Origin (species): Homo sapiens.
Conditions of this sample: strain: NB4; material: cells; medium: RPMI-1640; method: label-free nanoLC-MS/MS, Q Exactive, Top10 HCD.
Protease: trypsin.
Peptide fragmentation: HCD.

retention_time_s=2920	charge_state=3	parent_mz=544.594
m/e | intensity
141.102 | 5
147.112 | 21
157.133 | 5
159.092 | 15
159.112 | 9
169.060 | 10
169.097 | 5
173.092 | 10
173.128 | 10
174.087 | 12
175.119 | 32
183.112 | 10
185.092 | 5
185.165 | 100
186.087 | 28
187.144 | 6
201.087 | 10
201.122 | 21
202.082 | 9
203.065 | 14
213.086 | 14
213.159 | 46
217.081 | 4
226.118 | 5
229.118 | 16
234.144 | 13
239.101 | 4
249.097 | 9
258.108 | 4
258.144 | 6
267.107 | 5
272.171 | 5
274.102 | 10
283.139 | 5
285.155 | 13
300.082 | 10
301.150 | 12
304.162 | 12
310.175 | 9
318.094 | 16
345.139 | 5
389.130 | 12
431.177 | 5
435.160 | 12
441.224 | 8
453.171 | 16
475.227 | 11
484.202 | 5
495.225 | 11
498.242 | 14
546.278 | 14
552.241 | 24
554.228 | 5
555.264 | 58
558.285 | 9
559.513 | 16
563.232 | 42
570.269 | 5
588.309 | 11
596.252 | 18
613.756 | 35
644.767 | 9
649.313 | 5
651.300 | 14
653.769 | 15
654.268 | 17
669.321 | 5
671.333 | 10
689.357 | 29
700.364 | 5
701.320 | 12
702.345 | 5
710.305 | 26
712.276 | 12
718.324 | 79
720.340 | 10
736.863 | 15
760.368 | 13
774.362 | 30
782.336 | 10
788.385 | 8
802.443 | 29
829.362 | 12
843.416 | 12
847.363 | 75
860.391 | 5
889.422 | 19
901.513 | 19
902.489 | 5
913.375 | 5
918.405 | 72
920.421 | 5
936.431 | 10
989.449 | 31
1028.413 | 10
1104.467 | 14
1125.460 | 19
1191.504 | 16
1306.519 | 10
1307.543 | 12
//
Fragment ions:
ion	m/z
y1 +R	175.119
y2 +Q[+0.9840]	304.162
y3 +H	441.224
y4 +G	498.242
y5 +G	555.264
y6 +Y	718.324
y7 +E	847.363
y8 +A	918.405
y9 +A	989.449
y9 2+	495.225
y10 +D	1104.467
y11 +S	1191.504
y11 2+	596.252
y12 +D	1306.519
y12 2+	653.769
y13 2+ +L	710.305
b2 +IV	213.159
y7-H2O	829.362
y12-H2O 2+	644.767
a2	185.165
int AE-CO	173.092
int AE	201.087
int LD-CO	201.122
int DS	203.065
int LD	229.118
int DAA	258.108
int HQ[+0.9840]	267.107
int SDA	274.102
int DSD-H2O	300.082
int DSD	318.094
int SDAA	345.139
int DSDA	389.130
int LDSD	431.177
y12 2+ M+1	654.268
Best candidate: IVLDSDAAEYGGHQ[+0.9840]R
Estimated confidence: confident
Mods: deamidation on Q14; Elemental formula: C69H106N20O26; Theoretical neutral mass: 1630.7587 Da; Explained intensity: 51%; Order not fixed by the main ion series: I1-V2